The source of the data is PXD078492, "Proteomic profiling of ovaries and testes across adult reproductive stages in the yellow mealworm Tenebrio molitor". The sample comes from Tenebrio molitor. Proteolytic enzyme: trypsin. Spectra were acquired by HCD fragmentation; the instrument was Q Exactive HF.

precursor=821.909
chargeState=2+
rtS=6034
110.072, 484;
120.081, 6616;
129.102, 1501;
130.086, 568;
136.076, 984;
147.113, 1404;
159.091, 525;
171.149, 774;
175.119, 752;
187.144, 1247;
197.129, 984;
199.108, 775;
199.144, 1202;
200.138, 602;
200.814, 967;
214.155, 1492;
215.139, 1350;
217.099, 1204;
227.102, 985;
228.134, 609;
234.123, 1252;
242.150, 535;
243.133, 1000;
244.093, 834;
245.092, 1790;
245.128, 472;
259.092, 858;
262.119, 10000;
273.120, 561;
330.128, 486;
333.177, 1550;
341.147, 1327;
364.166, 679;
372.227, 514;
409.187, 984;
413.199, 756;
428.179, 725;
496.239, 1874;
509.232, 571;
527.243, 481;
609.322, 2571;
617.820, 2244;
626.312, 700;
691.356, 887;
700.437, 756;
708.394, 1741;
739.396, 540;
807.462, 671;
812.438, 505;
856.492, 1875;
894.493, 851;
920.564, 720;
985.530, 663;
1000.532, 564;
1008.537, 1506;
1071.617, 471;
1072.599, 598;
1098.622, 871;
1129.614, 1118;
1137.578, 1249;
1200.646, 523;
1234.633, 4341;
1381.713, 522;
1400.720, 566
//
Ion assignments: 147.113 y(1) | 333.177 y(3) | 496.239 y(4) | 609.322 y(5) | 708.394 y(6) | 807.462 y(7) | 894.493 y(8) | 1008.537 y(9) | 1137.578 y(10) | 1234.633 y(11) | 617.820 y(11)^2 | 1381.713 y(12) | 691.356 y(12)^2 | 262.119 b(2) | 409.187 b(3) | 129.102 y(1)-H2O | 130.086 y(1)-NH3 | 245.092 b(2)-NH3 | 234.123 a(2) | 171.149 internal VV-CO | 199.108 internal PE-CO | 199.144 internal VV | 227.102 internal PE | 244.093 internal EN | 245.128 internal FP | 341.147 internal PEN | 428.179 internal PENS | 527.243 internal PENSV | 626.312 internal PENSVV | 120.081 Imm-F | 136.076 Imm-Y
ID: FNFPENSVVLYGEK
Chance of being right: 0.99
Next best: none
PTMs: none
Formula: C77H111N17O23
Calculated monoisotopic mass: 1641.8039 Da
Protein match: 40S ribosomal protein S3 (RpS3, A0A077CUU1)
Neutral mass: 1641.803 Da